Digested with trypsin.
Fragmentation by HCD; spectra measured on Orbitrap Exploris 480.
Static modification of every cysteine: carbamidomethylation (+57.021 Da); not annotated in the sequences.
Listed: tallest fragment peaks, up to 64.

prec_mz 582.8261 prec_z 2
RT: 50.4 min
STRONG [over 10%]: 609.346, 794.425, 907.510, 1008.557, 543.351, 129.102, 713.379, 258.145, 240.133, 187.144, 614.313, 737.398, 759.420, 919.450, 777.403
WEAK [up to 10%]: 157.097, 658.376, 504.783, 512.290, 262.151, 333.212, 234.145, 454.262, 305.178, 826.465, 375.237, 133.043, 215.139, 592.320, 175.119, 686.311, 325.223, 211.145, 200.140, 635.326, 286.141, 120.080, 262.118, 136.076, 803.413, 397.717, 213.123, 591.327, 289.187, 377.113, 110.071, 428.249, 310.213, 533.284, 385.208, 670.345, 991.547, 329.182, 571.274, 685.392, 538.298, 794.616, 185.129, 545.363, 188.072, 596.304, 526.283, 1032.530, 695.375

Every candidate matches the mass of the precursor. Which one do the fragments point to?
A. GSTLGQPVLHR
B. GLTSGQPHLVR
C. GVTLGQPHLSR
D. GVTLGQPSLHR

C - GVTLGQPHLSR. b and y ions matched in the spectrum: 1 for A, 1 for B, 16 for C and 14 for D.

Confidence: 0.99
Matched peaks:
H immonium 110.071
a2 129.102
b2 157.097
y1 175.119
int TL-CO 187.144
int TL 215.139
b3-H2O 240.133
b3 258.145
y2 262.151
y5^2+ 305.178
y3 375.237
y7^2+ 397.717
b5 428.249
y8^2+ 454.262
y9^2+ 504.783
y4 512.290
b6-H2O 538.298
y5-NH3 592.320
y5 609.346
y6 737.398
y7-NH3 777.403
y7 794.425
y8 907.510
y9 1008.557